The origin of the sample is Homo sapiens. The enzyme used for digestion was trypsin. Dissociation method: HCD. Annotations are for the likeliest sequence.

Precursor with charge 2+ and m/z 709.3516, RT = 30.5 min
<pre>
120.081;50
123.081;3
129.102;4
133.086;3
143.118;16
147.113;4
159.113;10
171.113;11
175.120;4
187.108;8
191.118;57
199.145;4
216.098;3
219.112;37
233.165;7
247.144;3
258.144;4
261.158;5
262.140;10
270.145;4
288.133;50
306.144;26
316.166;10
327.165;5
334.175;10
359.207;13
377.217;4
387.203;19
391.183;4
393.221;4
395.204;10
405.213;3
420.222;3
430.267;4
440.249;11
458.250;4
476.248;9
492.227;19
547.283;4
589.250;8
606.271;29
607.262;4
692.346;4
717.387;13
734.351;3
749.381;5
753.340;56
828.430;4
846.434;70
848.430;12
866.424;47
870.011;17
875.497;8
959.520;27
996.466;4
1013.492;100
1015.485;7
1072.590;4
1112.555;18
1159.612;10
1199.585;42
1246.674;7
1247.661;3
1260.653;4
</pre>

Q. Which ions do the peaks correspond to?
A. 147.11 -> y1, 262.14 -> y2, 391.18 -> y3, 492.23 -> y4, 606.27 -> y5, 753.34 -> y6, 866.42 -> y7, 1013.49 -> y8, 1112.56 -> y9, 1199.59 -> y10, 219.11 -> b2, 306.14 -> b3, 405.21 -> b4, 129.10 -> y1-H2O, 589.25 -> y5-NH3, 996.47 -> y8-NH3, 288.13 -> b3-H2O, 387.20 -> b4-H2O, 191.12 -> a2, 377.22 -> a4, 159.11 -> int(SV-CO), 187.11 -> int(SV), 216.10 -> int(NT), 233.17 -> int(FL-CO), 247.14 -> int(VF), 261.16 -> int(FL), 316.17 -> int(FSV-H2O), 334.18 -> int(FSV), 476.25 -> int(LFNT), 120.08 -> imm(F)

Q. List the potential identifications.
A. AFSVFLFNTEN[Deamidated]K
Reliability: very strong, 99%